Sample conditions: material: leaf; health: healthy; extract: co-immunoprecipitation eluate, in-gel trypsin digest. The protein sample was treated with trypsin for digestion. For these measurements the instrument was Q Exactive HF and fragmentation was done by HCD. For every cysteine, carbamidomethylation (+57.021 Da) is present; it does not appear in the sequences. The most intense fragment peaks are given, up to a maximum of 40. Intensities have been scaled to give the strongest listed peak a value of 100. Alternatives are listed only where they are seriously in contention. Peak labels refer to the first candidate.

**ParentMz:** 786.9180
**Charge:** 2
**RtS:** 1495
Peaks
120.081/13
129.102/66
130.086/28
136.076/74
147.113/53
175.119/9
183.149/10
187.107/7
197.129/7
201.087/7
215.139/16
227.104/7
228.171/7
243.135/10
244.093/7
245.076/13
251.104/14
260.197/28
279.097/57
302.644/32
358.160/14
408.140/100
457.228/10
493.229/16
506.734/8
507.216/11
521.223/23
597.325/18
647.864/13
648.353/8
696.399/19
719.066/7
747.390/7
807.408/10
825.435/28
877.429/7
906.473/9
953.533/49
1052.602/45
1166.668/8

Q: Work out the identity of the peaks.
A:
  129.102 y1-H2O
  130.086 y1-NH3
  136.076 imm. Y
  147.113 y1
  187.107 VS internal
  215.139 EI-CO internal
  228.171 VK internal
  243.135 EI internal
  245.076 DE internal
  251.104 a2
  260.197 y2
  279.097 b2
  358.160 DEI internal
  408.140 b3
  457.228 DEIV internal
  493.229 a4
  521.223 b4
  597.325 y5
  647.864 y11++
  696.399 y6
  825.435 y7
  877.429 b7
  953.533 y8
  1052.602 y9

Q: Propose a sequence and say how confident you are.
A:
  YDEIVKEVSSYLK | high, 99%

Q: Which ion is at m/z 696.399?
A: The peak at m/z 696.399 is y6: the last 6 residues (VSSYLK), charge 1+.

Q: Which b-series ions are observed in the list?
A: b2, b3, b4 and b7.

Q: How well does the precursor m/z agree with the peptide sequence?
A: The error is +8.4 ppm, given a calculated m/z of 786.9114.

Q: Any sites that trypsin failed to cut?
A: The sequence shows 1: after K6.